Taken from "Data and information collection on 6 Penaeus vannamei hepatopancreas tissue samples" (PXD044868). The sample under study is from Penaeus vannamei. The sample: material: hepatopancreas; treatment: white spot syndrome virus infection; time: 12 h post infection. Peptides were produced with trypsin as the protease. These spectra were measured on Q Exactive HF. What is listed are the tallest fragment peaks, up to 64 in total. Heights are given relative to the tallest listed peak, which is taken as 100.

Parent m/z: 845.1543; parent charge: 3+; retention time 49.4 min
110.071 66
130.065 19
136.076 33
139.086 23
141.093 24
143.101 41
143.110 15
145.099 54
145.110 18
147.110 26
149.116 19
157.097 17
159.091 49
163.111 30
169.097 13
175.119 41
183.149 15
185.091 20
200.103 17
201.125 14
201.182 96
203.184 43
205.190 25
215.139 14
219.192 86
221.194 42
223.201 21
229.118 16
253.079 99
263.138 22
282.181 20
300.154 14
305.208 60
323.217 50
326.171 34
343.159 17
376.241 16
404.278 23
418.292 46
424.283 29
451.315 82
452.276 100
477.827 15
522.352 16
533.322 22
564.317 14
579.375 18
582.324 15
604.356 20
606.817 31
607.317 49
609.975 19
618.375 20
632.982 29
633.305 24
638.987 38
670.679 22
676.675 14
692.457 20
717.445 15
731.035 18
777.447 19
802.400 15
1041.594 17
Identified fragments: 451.315: y1, 522.352: y2, 477.827: y3++, 1041.594: y14++, 452.276: b1, 777.447: b4, 424.283: a1, 305.208: intact tag
Assignment: (itraq8)-FPIDIAVGMTDDK(itraq8)AK(itraq8) 90%
PTMs: an iTRAQ 8-plex tag on the N-terminus, an iTRAQ 8-plex tag on K13 and an iTRAQ 8-plex tag on K15
Formula: C93[13C]21H189N26[15N]3O32S
Precursor error: +0.8 ppm
From protein: Succinate--CoA ligase [ADP-forming] subunit beta, mitochondrial (C7M84_000500, A0A3R7SY44)
Position in protein: 194-208
Residues the ladder does not order: P2-D4, I5-D12